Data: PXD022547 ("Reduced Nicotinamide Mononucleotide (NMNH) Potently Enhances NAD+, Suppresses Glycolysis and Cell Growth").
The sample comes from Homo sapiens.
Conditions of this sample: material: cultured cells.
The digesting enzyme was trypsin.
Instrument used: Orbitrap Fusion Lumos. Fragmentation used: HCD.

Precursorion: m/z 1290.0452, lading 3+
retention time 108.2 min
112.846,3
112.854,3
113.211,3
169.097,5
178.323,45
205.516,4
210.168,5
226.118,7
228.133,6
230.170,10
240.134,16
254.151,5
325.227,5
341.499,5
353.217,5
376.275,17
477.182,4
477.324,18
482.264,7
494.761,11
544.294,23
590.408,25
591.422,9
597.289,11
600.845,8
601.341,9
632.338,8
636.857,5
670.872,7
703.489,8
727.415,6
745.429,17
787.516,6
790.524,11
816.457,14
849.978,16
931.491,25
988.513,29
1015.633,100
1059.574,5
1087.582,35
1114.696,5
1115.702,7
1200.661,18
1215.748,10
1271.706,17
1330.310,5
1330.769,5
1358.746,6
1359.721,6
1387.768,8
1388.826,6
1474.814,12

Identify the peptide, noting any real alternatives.
(tmt)-EATTLAN(deam)GVLASLNLPAAIEDVSGDTVPQSILTK(tmt)
Confidence in the match: 0.99

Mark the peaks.
376.275 [y1] | 477.324 [y2] | 590.408 [y3] | 703.489 [y4] | 790.524 [y5] | 1015.633 [y7] | 1114.696 [y8] | 1215.748 [y9] | 1330.769 [y10] | 1474.814 [y12] | 632.338 [b4] | 745.429 [b5] | 816.457 [b6] | 931.491 [b7] | 988.513 [b8] | 1087.582 [b9] | 1200.661 [b10] | 1271.706 [b11] | 1358.746 [b12] | 727.415 [b5-H2O] | 169.097 [internal PA] | 226.118 [internal PQ] | 228.133 [internal LN] | 240.134 [internal PAA] | 353.217 [internal LPAA] | 597.289 [internal PAAIED] | 230.170 [cleaved tag] | 1115.702 [y8 isotope]

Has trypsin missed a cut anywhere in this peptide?
None present.

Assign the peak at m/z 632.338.
What appears at m/z 632.338 is b4, namely the first 4 residues (EATT), charge 1+.

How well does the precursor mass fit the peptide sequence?
A theoretical m/z of 1290.0451 puts the error at +0.1 ppm.